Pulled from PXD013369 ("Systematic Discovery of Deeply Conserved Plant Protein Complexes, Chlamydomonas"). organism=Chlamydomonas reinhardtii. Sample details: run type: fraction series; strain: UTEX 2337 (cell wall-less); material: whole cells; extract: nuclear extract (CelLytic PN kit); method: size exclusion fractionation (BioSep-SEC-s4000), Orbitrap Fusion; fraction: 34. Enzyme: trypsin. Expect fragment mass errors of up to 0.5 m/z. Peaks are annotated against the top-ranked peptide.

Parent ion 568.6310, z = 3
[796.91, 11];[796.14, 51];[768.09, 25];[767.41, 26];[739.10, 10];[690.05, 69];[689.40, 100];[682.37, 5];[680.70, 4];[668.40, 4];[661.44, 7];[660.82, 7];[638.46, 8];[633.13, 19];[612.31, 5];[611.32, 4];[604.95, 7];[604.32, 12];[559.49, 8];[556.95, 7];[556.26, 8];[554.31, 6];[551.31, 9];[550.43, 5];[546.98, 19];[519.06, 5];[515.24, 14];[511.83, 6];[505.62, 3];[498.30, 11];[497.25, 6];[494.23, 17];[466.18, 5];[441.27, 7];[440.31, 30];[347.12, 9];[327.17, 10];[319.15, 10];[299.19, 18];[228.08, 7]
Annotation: 440.31 y4 | 668.40 y6 +VE | 546.98 y9(2+) +THW | 604.32 y10(2+) +D | 660.82 y11(2+) +L | 689.40 y12(2+) +G | 739.10 y13(2+) +V | 767.41 y14(2+) +G | 796.14 y15(2+) +G | 228.08 b3 +LGG | 327.17 b4 +V | 497.25 b6 +GL | 612.31 b7 +D | 633.13 b12(2+) | 551.31 y5-18 | 559.49 b11-18(2+) | 299.19 a4 | 441.27 y4 isotope
Rank 1: LGGVGLDTHWVEPAPR - 99%
Chemical formula: C77H118N22O22
Calculated mass: 1702.8791 Da
Mass error: -4.7 ppm
Bond coverage: 9 of 15
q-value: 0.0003
Residues whose order the peaks leave open: T8-W10, V11-E12, P13-R16